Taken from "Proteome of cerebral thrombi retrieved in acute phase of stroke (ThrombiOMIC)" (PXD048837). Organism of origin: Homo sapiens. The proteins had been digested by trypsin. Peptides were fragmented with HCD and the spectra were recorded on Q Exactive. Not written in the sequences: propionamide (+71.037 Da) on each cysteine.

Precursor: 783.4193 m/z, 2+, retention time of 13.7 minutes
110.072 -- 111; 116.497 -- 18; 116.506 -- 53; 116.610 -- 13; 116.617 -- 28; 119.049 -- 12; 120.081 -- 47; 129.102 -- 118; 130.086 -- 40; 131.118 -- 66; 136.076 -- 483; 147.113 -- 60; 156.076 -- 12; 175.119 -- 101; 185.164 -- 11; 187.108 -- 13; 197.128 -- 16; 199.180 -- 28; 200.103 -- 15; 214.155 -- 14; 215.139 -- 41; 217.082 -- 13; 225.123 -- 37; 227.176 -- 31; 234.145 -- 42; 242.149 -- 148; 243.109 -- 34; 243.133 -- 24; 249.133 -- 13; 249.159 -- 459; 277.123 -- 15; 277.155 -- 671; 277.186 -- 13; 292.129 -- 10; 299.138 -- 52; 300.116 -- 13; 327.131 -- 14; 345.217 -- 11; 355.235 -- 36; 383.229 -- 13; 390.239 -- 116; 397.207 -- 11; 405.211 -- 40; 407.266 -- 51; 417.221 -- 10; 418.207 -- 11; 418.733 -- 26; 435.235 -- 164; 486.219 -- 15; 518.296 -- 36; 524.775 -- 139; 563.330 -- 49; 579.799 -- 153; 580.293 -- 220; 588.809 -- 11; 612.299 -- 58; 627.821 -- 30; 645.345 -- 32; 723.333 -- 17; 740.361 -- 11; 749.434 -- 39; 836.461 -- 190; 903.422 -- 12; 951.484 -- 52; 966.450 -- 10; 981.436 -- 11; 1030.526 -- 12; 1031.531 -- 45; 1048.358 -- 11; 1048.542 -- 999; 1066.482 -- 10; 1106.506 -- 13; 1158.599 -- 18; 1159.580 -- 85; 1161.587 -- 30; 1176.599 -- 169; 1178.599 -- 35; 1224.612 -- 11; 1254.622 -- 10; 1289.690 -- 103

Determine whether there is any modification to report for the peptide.
No.

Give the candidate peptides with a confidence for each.
YLIQPDSSVKPYR (confident)

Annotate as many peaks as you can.
y(1) = 175.119, y(3) = 435.235, y(4) = 563.330, y(6) = 749.434, y(7) = 836.461, y(7)^2 = 418.733, y(8) = 951.484, y(9) = 1048.542, y(9)^2 = 524.775, y(10) = 1176.599, y(10)^2 = 588.809, y(11) = 1289.690, y(11)^2 = 645.345, b(2) = 277.155, b(3) = 390.239, b(4) = 518.296, y(3)-NH3 = 418.207, y(9)-H2O = 1030.526, y(10)-H2O = 1158.599, y(10)-NH3 = 1159.580, y(10)-H2O^2 = 579.799, y(10)-NH3^2 = 580.293, a(2) = 249.159, internal SV = 187.108, internal LI-CO = 199.180, internal IQ-CO = 214.155, internal LI = 227.176, internal IQ = 242.149, internal PDS = 300.116, internal LIQ = 355.235, internal PDSSV = 486.219, immonium Y = 136.076

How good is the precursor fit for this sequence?
The error is -0.6 ppm, given a calculated m/z of 783.4197.

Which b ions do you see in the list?
b2, b3 and b4.